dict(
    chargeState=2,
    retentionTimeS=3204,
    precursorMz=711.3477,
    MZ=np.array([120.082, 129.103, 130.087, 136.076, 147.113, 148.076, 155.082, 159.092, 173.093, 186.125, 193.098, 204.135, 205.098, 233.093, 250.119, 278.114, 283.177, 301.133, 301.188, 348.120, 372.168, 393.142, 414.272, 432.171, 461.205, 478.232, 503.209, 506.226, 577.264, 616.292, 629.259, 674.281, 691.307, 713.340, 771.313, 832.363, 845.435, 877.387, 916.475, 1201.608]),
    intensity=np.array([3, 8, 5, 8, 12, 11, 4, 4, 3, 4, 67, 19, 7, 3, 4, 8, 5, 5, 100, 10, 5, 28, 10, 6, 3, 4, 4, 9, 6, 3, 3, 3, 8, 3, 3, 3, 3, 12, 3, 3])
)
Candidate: (cam)-YGDLANWMIPGK
Confidence: fairly confident, 90%
PTMs: carbamidomethylation on the N-terminus | Molecular formula: C65H96N16O18S | Matched intensity: 87% | Backbone bonds with an ion: 11 of 11 | Precursor neutral mass: 1420.681 Da | Stretches of unproven order: none
Ion assignments:
- y1-H2O, 129.10
- y1-NH3, 130.09
- imm. Y, 136.08
- y1, 147.11
- internal PG, 155.08
- imm. W, 159.09
- y2-H2O, 186.13
- a1, 193.10
- y2, 204.14
- a2, 250.12
- b2, 278.11
- y3-H2O, 283.18
- internal NW, 301.13
- y3, 301.19
- internal ANW, 372.17
- b3, 393.14
- y4, 414.27
- internal NWM, 432.17
- a4, 478.23
- internal ANWM, 503.21
- b4, 506.23
- b5, 577.26
- b6-NH3, 674.28
- b6, 691.31
- y7, 845.44
- b7, 877.39
- y8, 916.48
- y11, 1201.61

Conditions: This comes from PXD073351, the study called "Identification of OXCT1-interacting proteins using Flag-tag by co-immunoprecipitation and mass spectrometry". Taxon: Homo sapiens. Sample conditions: strain: Huh7; material: cells; extract: Flag immunoprecipitate, in-gel trypsin digest. The protease here was trypsin. Spectra were recorded on Q Exactive HF-X using HCD fragmentation.